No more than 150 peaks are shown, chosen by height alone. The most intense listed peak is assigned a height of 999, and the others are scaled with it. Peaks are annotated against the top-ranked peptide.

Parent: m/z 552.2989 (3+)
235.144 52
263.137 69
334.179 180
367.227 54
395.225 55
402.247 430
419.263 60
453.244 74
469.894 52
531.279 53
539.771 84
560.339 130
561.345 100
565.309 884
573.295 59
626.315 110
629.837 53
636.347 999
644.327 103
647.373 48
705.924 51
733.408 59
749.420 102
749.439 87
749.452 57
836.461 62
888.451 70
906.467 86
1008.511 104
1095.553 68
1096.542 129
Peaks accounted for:
402.247,y(3)
565.309,y(4)
636.347,y(5)
749.439,y(6)
836.461,y(7)
1008.511,y(9)
1095.553,y(10)
263.137,b(2)
334.179,b(3)
560.339,b(5)
647.373,b(6)
906.467,b(9)
539.771,y(10)-17(2+)
888.451,b(9)-18
235.144,a(2)
561.345,b(5) iso1
Suggested sequence: YVALISN(deam)GSIAYINR
How sure: very likely, 95%
Also possible: none in contention
Modified residues: deamidation on N7
Molecular formula: C75H119N19O23
Share of listed intensity explained: 76%
Bonds covered: 9 of 14
Protein: Uncharacterized protein (A0A6M4B741)

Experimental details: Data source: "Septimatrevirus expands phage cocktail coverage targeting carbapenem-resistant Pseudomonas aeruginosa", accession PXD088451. Digestion protease: trypsin. Instrument used: timsTOF HT.